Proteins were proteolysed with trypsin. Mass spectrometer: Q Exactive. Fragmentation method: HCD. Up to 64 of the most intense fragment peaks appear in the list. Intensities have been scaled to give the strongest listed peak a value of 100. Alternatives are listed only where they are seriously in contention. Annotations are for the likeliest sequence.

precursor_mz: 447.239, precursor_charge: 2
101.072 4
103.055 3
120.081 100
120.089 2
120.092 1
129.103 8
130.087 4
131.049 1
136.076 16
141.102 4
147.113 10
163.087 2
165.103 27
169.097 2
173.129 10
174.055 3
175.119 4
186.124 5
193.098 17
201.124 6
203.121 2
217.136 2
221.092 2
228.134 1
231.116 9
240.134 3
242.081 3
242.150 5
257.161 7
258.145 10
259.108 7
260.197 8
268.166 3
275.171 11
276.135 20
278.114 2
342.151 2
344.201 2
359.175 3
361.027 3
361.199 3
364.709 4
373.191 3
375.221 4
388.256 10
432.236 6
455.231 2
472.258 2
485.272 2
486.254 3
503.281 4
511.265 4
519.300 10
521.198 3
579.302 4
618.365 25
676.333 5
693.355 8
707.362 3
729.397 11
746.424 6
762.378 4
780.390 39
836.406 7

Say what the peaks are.
  147.113 y1 +K
  260.197 y2 +L
  375.221 y3 +D
  503.281 y4 +Q
  693.355 y5 +W(kyn)
  780.390 y6 +S
  201.124 b2 +IS
  129.103 y1-H2O
  130.087 y1-NH3
  485.272 y4-H2O
  486.254 y4-NH3
  676.333 y5-NH3
  762.378 y6-H2O
  373.191 b3-H2O
  173.129 a2
  521.198 SW(kyn)QD internal
  101.072 Q immonium

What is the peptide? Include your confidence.
ISW(kyn)QDLK 0.90

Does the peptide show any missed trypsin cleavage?
No missed sites.